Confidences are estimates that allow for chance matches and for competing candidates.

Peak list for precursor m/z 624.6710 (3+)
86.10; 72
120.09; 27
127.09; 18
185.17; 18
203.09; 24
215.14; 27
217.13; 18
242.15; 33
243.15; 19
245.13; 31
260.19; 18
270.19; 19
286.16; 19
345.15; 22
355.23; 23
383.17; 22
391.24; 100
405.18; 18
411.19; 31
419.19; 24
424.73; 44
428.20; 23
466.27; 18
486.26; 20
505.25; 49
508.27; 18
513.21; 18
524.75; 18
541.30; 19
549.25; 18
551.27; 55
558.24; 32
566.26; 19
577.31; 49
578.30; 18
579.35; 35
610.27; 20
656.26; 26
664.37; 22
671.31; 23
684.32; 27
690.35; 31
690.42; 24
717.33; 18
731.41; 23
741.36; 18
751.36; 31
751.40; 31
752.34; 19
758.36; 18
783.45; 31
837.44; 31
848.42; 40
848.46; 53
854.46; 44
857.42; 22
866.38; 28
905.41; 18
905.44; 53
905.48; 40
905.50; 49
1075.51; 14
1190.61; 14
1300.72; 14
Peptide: ELLQLADALGPSIC[+57.0215]MLK (prob. 0.90)
Elemental formula: C82H142N20O25S2
Calculated monoisotopic mass: 1870.9896 Da
Error: +0.8 ppm
Cleavages seen: 6 of 16
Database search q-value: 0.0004
Organism: Homo sapiens
Measured neutral mass: 1870.991 Da
Peak identities: y2 at 260.19, y3 at 391.24, y4 at 551.27, y6 at 751.40, y8 at 905.44, b8 at 854.46, b4-H2O at 466.27, b5-H2O at 579.35, b8-NH3 at 837.44, a2 at 215.14, immonium L/I at 86.10

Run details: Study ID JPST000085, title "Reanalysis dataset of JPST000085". The sample was obtained from Homo sapiens. The sample was digested using trypsin. The instrument used was TripleTOF 5600.